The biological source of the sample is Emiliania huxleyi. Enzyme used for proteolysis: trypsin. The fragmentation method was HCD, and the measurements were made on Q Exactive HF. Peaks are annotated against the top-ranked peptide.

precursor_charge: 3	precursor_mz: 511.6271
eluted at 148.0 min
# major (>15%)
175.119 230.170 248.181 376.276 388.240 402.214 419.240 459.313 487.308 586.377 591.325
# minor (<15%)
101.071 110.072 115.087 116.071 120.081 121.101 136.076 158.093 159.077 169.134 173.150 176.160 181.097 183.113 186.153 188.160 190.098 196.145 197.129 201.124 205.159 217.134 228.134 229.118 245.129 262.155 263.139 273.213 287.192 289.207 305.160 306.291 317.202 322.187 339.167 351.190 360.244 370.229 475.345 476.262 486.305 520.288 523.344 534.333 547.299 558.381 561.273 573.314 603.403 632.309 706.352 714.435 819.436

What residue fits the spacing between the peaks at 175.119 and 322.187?
The step is 147.068; phenylalanine (F) has residue mass 147.068 and matches it.

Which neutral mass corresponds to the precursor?
The value is 1531.859 Da, the product of (m/z − 1.00728) and 3.

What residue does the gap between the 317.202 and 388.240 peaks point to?
Observed 71.038, residue mass 71.037, matched to alanine (A).

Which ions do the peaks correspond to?
175.119 → y1 +R
322.187 → y2 +F
419.240 → y3 +P
520.288 → y4 +T
591.325 → y5 +A
706.352 → y6 +D
819.436 → y7 +I
573.314 → y10^2 +VVQ
317.202 → b1 +[TMT6plex]-S
388.240 → b2 +A
487.308 → b3 +V
586.377 → b4 +V
714.435 → b5 +Q
158.093 → y1-NH3
305.160 → y2-NH3
402.214 → y3-NH3
370.229 → b2-H2O
289.207 → a1
360.244 → a2
459.313 → a3
558.381 → a4
201.124 → ID-CO internal
217.134 → PF-CO internal
228.134 → VQ internal
229.118 → ID internal
245.129 → PF internal
101.071 → Q immonium
120.081 → F immonium
230.170 → intact tag

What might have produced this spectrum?
1) [TMT6plex]-SAVVQIDATPFR (0.99)

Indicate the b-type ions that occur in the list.
b1, b2, b3, b4 and b5.

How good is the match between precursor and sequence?
Error in ppm: +2.2 (calculated m/z 511.6260).

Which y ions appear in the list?
y1, y2, y3, y4, y5, y6, y7 and y10.

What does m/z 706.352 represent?
m/z 706.352 is labelled y6, which refers to the last 6 residues (DATPFR), charge 1+.